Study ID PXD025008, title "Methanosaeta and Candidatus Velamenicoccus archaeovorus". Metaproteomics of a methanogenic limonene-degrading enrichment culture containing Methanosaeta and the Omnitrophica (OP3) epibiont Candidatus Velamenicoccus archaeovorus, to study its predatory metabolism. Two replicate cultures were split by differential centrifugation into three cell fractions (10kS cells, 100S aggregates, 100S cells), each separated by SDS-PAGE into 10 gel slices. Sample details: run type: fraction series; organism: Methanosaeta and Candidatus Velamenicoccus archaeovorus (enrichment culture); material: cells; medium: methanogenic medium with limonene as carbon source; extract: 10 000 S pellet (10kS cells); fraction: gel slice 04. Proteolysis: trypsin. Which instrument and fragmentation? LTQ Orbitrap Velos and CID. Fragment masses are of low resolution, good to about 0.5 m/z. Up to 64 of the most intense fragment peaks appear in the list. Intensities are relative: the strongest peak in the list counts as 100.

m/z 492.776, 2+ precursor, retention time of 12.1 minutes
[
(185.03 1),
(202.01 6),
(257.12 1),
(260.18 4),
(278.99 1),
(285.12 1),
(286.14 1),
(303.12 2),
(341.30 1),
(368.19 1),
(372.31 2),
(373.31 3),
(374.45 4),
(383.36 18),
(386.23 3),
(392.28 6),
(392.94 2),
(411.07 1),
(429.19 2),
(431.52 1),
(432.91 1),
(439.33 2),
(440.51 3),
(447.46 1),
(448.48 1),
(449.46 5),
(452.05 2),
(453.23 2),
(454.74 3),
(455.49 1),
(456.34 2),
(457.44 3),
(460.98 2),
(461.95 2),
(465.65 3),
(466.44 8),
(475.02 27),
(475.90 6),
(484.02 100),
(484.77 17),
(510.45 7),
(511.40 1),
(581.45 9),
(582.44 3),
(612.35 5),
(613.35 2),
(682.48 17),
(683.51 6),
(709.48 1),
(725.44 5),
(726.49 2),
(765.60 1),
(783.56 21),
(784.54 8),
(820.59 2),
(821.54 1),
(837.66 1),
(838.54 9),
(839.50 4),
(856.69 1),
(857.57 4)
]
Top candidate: SNTTAHILK
Assignment confidence: 99%
Molecular formula: C42H73N13O14
Monoisotopic mass: 983.5400 Da
Cleavages seen: 8 of 8
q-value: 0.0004
Stretches of unproven order: none
Fragment ions: b2 202.01; y2 260.18; b3 303.12; y3 373.31; y7-H2O(2+) 383.36; b4-H2O 386.23; y7(2+) 392.28; y8(2+) 449.46; precursor-H2O(2+) 484.02; y4 510.45; y4 M+1 511.40; y5 581.45; y5 M+1 582.44; b6 612.35; b6 M+1 613.35; y6 682.48; y6 M+1 683.51; b7 725.44; b7 M+1 726.49; y7 783.56; y7 M+1 784.54; b8-H2O 820.59; b8 838.54; b8 M+1 839.50